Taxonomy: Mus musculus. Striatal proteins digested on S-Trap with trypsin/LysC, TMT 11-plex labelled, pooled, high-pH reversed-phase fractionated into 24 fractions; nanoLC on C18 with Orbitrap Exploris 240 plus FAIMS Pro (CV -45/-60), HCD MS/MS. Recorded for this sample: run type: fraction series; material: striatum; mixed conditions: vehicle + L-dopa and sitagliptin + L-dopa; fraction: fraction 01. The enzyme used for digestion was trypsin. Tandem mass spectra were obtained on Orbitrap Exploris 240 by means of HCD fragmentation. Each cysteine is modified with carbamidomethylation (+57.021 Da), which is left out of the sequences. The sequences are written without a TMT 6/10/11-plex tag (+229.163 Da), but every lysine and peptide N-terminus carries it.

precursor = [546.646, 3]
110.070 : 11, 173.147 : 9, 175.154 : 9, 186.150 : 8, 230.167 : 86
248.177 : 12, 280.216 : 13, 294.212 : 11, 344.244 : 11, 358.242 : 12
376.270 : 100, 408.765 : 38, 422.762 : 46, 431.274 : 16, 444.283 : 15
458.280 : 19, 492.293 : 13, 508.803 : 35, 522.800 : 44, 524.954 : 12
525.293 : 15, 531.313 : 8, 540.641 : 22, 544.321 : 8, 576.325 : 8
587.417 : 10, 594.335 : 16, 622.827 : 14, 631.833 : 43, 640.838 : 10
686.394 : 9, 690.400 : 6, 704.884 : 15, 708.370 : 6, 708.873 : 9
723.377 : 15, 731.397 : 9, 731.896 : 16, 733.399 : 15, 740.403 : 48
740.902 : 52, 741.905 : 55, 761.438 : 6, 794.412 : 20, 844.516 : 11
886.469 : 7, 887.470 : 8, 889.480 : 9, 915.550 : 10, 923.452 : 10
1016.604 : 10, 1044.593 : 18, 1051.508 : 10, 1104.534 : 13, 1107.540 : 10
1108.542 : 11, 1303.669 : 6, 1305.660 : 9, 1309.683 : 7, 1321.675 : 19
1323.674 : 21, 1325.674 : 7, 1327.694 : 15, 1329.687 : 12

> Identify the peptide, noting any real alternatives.
KQEAEW[+31.9898]K (0.90)

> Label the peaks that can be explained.
376.270 = y1 | 230.167 = intact tag | 422.762 = b3++ | 522.800 = b5++ | 631.833 = b6++ | 540.641 = prec-H2O+++ | 794.412 = y4 | 458.280 = b4++ | 1044.593 = b5 | 594.335 = y2 | 723.377 = y3 | 622.827 = b6-H2O++ | 358.242 = b2++ | 294.212 = b1++ | 844.516 = b3 | 915.550 = b4 | 1051.508 = y6 | 587.417 = b1 | 923.452 = y5 | 1016.604 = a5 | 576.325 = y2-H2O

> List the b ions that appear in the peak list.
b1, b2, b3, b4, b5 and b6.

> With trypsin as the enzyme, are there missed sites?
1 missed: after K1.

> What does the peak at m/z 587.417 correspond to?
m/z 587.417 is due to b1, that is, the first residue (K), charge 1+.